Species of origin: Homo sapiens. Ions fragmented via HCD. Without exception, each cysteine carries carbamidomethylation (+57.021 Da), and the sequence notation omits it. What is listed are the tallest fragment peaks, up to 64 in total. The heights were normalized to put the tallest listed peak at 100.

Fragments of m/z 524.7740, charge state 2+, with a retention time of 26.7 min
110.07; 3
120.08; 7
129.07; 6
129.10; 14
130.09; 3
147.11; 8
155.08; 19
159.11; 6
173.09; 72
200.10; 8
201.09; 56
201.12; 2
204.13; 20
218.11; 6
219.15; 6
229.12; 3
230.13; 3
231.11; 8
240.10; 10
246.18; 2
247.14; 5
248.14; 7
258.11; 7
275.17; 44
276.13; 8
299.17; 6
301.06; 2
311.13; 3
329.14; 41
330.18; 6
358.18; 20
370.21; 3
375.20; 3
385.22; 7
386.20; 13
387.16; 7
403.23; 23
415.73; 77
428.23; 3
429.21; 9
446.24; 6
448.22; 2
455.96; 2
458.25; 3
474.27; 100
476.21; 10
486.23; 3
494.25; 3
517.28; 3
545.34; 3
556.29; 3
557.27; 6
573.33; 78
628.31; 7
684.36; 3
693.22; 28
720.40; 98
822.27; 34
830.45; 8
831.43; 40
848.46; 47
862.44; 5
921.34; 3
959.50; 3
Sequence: AEQFVAQAGK
Assignment confidence: 99%
Chemical formula: C46H73N13O15 | Monoisotopic mass: 1047.5349 Da | Precursor mass error: -1.4 ppm | Matched intensity: 74% | Backbone bonds with an ion: 8 of 9 | From protein: 11-beta-hydroxysteroid dehydrogenase 1 (HSD11B1, P28845) | Protein's organism: Homo sapiens | Observed mass: 1047.533 Da
Matched peaks: Imm-F at 120.08; int(AG) at 129.07; y1-H2O at 129.10; y1-NH3 at 130.09; y1 at 147.11; a2 at 173.09; int(AQ) at 200.10; b2 at 201.09; y2 at 204.13; int(FV-CO) at 219.15; int(EQ-H2O) at 240.10; int(FV) at 247.14; int(QF-CO) at 248.14; int(EQ) at 258.11; y3 at 275.17; int(QF) at 276.13; int(VAQ) at 299.17; b3-H2O at 311.13; b3 at 329.14; int(VAQA) at 370.21; int(QFV) at 375.20; y4-H2O at 385.22; y4-NH3 at 386.20; y4 at 403.23; int(QFVA) at 446.24; a4 at 448.22; y5 at 474.27; b4 at 476.21; b5-H2O at 557.27; y6 at 573.33; b6-H2O at 628.31; y7 at 720.40; y8-NH3 at 831.43; y8 at 848.46; y9-H2O at 959.50